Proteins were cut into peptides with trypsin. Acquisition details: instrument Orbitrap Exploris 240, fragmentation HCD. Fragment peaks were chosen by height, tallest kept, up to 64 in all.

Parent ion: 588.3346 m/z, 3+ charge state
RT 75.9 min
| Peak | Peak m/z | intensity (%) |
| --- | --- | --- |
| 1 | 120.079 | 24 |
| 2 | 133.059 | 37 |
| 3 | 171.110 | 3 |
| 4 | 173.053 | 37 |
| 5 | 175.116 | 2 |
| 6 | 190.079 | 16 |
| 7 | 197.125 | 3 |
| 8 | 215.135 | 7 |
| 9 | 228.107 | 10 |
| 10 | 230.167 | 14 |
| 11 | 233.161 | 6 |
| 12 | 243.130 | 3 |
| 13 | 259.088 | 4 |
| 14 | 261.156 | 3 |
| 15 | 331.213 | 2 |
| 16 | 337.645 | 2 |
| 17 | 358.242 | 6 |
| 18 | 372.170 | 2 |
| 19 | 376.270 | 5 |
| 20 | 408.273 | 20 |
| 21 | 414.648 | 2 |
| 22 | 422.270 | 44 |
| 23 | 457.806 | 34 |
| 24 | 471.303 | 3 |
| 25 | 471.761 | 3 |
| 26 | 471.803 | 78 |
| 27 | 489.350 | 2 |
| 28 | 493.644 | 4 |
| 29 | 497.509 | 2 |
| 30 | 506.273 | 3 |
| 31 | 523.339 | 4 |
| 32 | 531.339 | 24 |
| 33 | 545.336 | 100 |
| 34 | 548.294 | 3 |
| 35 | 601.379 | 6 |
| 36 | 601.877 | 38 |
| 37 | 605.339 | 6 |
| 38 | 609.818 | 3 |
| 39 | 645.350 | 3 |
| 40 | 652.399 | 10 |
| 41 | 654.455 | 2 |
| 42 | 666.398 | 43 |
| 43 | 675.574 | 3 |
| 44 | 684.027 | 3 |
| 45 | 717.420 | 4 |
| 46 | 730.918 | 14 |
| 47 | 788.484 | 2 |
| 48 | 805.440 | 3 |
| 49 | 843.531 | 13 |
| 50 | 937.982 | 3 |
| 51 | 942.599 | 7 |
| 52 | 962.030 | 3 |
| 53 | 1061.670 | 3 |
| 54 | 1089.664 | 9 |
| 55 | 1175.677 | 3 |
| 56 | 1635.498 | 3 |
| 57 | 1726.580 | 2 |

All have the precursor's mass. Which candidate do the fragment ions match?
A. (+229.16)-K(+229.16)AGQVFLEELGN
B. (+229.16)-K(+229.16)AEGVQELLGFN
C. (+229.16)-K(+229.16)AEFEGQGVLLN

The peptide is (+229.16)-K(+229.16)AGQVFLEELGN (A). Matches (b and y ions) = 12 for A, 1 for B and 1 for C.

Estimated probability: 99%
Peak annotations: 120.079 = immonium F, 133.059 = y1, 171.110 = internal-LG, 173.053 = y2-NH3, 190.079 = y2, 215.135 = internal-LE-CO, 230.167 = tag ion, 233.161 = internal-FL-CO, 243.130 = internal-LE, 259.088 = internal-EE, 261.156 = internal-FL, 358.242 = b3^2, 372.170 = internal-LEE, 422.270 = b4^2, 471.803 = b5^2, 545.336 = b6^2, 601.877 = b7^2, 666.398 = b8^2, 730.918 = b9^2, 843.531 = b4, 942.599 = b5, 1061.670 = a6, 1089.664 = b6